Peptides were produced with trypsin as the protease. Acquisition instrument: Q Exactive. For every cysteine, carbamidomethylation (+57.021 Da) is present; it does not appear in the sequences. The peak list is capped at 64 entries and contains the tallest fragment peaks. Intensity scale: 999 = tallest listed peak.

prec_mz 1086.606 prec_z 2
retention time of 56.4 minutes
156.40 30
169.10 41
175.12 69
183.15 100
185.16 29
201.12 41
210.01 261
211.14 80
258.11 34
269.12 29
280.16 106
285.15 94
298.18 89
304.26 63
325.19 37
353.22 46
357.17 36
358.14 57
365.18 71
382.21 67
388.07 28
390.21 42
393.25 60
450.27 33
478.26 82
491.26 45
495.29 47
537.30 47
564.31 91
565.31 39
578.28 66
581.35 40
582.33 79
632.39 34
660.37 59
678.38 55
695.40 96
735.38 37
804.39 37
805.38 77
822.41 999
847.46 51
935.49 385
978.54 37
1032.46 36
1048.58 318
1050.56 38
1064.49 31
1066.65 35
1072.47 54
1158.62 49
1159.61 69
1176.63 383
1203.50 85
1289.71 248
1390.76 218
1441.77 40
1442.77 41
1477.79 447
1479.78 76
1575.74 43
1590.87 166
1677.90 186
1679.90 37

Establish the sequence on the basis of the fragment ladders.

The 2+ precursor ion, m/z 1086.606, has neutral mass 2171.197 Da.

Take water plus a proton (19.018) as the start and read the y series from the C-terminus:
y1 175.12: +156.10 = R
y ion 390.21: +215.09 = a gap that fits N + T, or Q + S (order open)
y ion 491.26: +101.05 = T
y ion 578.28: +87.02 = S
y ion 822.41: +244.13 = a gap that fits F + P, or L/I + M (order open)
y ion 935.49: +113.08 = L/I
y ion 1048.58: +113.09 = L/I
y ion 1176.63: +128.05 = Q
y ion 1289.71: +113.08 = L/I
y ion 1390.76: +101.05 = T
y ion 1477.79: +87.03 = S
y ion 1590.87: +113.08 = L/I
y ion 1677.90: +87.03 = S
Interval from the last y ion to the full peptide (MH+): 494.30 = an unassigned stretch

We read the b series from the N-terminus, starting from a proton (1.007):
b ion 285.15: +284.14 = a gap that fits F + H, or Q + R (order open)
b ion 382.21: +97.06 = P
b ion 495.29: +113.08 = L/I
b ion 582.33: +87.04 = S
b ion 695.40: +113.07 = L/I

Together the steps give (284.14 Da)PLSLSTLQLL(244.13 Da)ST(215.09 Da)R, with each open stretch written as its mass. I and L are not distinguished.

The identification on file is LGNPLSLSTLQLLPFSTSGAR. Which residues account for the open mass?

284.14 Da is LGN, whose residues add up to 284.148.
244.13 Da is PF, whose residues add up to 244.121.
215.09 Da is SGA, whose residues add up to 215.091.
Total: 2171.195 Da calculated, 2171.197 Da from the precursor.

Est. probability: 99%
Matched peaks: 822.41 [y8]; 1477.79 [y14]; 935.49 [y9]; 1176.63 [y11]; 1048.58 [y10]; 1289.71 [y12]; 1390.76 [y13]; 1677.90 [y16]; 1590.87 [y15]; 280.16 [PLS-18 internal]; 183.15 [PL-28 internal]; 695.40 [b7]; 285.15 [b3]; 564.31 [b6-18]; 298.18 [PLS internal]; 478.26 [b5-17]; 211.14 [PL internal]; 582.33 [b6]; 805.38 [y8-17]; 365.18 [b4-17]; 175.12 [y1]; 1159.61 [y11-17]; 382.21 [b4]; 578.28 [y6]; 678.38 [b7-17]; 1158.62 [y11-18]; 495.29 [b5]; 491.26 [y5]; 390.21 [y4]; 201.12 [LS internal]; 565.31 [b6-17]; 325.19 [NPL internal]; 978.54 [b10-18]; 804.39 [y8-18]; 269.12 [GNP internal]